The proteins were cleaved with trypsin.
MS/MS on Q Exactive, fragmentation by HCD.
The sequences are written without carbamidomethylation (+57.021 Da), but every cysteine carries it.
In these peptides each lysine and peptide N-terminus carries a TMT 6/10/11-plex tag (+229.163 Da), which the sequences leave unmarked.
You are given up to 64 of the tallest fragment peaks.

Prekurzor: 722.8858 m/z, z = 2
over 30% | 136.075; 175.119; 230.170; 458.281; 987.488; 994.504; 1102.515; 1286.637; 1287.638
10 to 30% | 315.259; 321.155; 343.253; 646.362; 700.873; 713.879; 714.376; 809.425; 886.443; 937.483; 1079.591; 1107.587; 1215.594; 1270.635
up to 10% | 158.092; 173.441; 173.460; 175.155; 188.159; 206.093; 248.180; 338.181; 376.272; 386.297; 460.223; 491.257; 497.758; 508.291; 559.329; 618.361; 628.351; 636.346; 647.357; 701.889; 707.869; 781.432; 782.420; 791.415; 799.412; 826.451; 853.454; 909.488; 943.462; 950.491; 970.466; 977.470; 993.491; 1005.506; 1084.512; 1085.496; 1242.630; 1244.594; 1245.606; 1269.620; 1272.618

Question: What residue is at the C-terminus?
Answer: It is arginine (R).

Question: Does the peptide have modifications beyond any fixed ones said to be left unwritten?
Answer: Nope.

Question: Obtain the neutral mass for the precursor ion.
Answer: 1443.757 Da, where the mass equals 2 times (m/z − 1.00728).

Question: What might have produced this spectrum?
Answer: IDTSYQGIYR
P(correct): 0.99

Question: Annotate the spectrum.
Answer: 987.488 y8, 230.170 cleaved tag, 994.504 b7, 1102.515 y9, 175.119 y1, 458.281 b2, 136.075 immonium Y, 321.155 y2-NH3, 646.362 b4, 809.425 b5, 315.259 a1, 1107.587 b8, 937.483 b6, 343.253 b1, 714.376 prec-NH3^2+, 886.443 y7, 713.879 prec-H2O^2+, 1079.591 a8, 781.432 a5, 628.351 b4-H2O, 508.291 y4, 559.329 b3, 338.181 y2, 158.092 y1-NH3, 799.412 y6, 977.470 b7-NH3, 636.346 y5, 909.488 a6, 1085.496 y9-NH3, 618.361 a4, 970.466 y8-NH3, 1084.512 y9-H2O, 491.257 y4-NH3, 791.415 b5-H2O